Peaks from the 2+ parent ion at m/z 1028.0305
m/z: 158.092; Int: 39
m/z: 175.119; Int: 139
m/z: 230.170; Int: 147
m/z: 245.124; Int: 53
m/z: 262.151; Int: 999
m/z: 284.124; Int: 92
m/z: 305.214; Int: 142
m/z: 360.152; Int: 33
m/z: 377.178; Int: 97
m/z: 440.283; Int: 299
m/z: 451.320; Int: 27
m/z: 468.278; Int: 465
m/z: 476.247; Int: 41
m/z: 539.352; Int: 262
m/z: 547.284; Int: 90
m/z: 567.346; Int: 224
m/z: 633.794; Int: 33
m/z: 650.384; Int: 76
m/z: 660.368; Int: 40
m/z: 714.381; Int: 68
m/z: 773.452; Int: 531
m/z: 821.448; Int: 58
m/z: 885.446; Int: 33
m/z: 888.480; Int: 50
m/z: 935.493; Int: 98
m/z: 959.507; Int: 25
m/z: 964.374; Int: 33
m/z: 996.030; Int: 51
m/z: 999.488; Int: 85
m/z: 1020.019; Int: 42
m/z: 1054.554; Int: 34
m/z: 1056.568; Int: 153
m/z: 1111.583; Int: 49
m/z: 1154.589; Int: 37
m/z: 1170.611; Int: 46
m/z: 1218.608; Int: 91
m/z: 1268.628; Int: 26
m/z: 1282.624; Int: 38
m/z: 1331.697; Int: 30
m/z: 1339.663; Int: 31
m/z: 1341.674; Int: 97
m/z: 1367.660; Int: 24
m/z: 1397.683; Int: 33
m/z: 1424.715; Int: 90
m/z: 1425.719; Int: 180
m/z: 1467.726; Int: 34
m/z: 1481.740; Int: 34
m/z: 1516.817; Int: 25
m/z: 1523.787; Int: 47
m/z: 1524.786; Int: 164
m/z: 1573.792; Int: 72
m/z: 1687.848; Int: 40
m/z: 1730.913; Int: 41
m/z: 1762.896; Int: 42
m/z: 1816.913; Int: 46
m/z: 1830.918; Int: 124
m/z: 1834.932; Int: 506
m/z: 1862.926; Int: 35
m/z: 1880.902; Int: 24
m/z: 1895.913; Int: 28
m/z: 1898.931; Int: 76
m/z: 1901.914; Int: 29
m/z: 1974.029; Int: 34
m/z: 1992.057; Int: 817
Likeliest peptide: (tmtpro)-YVM(ox)GNNPADLLAVDSR 0.99
Modified residues: a TMTpro tag on the N-terminus and oxidation on M3 | Monoisotopic mass: 2054.0427 Da | Matched intensity: 62% | Bonds covered: 13 of 15 | Protein: Desmoglein-1 (DSG1, Q02413) | Protein positions: 423-438 | Protein's organism: Homo sapiens | Neutral mass: 2054.046 Da | Order not fixed by the main ion series: G4-N5, P7-A8
Fragment ions: 158.092 is y1-17; 175.119 is y1; 245.124 is y2-17; 262.151 is y2; 284.124 is internal-PAD; 305.214 is tag ion; 360.152 is y3-17; 377.178 is y3; 440.283 is a1; 468.278 is b1; 476.247 is y4; 539.352 is a2; 547.284 is y5; 567.346 is b2; 650.384 is b3-64; 660.368 is y6; 714.381 is b3; 773.452 is y7; 821.448 is b5-64; 885.446 is b5; 888.480 is y8; 935.493 is b6-64; 996.030 is precursor-64(2+); 999.488 is b6; 1056.568 is y10; 1170.611 is y11; 1218.608 is b9-64; 1331.697 is b10-64; 1341.674 is y13; 1424.715 is y14-64; 1523.787 is y15-64; 1862.926 is b15-18

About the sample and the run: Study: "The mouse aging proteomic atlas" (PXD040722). organism=Mus musculus. The sample: strain: C57BL/6J; genotype: wild type; mixed in run: ages 6, 15, 24 and 30 months. The peptides come from proteins digested with trypsin. Data acquired on Orbitrap Fusion Lumos.